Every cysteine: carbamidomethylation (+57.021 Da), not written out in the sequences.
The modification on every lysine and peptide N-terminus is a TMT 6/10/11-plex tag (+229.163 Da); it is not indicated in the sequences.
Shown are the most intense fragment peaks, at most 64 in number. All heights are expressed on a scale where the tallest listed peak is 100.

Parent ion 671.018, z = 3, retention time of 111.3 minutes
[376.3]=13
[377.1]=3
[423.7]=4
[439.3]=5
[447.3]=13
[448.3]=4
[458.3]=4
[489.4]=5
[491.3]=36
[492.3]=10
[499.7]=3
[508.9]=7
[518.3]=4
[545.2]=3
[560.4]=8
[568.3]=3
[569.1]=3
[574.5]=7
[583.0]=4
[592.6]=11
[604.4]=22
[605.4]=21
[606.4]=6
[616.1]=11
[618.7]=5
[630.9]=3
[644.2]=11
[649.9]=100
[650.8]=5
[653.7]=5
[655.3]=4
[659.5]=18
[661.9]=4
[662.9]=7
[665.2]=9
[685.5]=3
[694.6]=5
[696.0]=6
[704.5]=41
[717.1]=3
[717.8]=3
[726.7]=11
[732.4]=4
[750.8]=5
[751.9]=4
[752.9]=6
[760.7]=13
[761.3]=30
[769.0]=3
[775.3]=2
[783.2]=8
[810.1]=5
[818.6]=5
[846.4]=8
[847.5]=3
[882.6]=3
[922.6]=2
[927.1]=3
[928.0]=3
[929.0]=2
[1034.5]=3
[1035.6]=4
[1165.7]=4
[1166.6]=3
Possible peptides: {"PMFPGSSTMNQLDK": "very strong, 99%"}
Modifications: only the fixed ones
Theoretical neutral mass: 2010.0320 Da
Share of listed intensity explained: 31%
Bond coverage: 6 of 13
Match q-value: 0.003
Species: Paratrimastix pyriformis
Neutral mass: 2010.032 Da
Order not shown by the fragments: P1-P4, G5-T8, M9-N10
Assignments: {"704.5": "b11++", "491.3": "y2", "761.3": "b12++", "604.4": "y3", "376.3": "y1", "492.3": "y2 M+1", "665.2": "parent-H2O+++", "732.4": "y4", "655.3": "y10++", "1034.5": "b8", "377.1": "y1 M+1"}

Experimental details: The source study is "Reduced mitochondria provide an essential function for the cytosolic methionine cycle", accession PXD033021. The sample analysed here came from Paratrimastix pyriformis. Digestion protease: trypsin. The instrument in this experiment was Orbitrap Fusion; ions were fragmented by CID. Expect fragment mass errors of up to 0.5 m/z.